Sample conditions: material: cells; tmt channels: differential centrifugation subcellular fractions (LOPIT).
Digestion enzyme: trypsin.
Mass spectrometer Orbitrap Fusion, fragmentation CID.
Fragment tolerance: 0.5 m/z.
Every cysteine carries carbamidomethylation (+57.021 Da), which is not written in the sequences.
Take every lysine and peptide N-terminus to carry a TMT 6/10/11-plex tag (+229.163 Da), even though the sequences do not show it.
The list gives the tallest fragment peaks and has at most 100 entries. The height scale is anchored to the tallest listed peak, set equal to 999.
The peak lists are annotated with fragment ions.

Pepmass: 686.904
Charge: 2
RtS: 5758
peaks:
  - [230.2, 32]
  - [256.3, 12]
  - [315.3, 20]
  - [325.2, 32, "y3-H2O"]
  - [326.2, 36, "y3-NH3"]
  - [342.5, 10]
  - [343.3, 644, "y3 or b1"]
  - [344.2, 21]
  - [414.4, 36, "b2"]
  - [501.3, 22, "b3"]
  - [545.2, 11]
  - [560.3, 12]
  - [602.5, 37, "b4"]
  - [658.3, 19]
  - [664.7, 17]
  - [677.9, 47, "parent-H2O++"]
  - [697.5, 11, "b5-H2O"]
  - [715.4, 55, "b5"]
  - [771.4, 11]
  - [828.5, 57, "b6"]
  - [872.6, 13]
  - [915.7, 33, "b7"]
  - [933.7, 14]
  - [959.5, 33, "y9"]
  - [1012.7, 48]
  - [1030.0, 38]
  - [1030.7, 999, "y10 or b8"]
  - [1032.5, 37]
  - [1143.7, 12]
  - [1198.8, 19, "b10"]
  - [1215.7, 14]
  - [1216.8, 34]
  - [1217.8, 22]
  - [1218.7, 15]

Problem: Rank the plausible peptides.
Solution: IASTILSDPAR
Probability: 99%
Also possible: none close

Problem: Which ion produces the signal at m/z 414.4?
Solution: At m/z 414.4 the ion is b2, which denotes the first 2 residues (IA), charge 1+.

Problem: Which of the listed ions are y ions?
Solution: y9.

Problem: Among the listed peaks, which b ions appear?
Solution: b2, b3, b4, b5, b6, b7 and b10.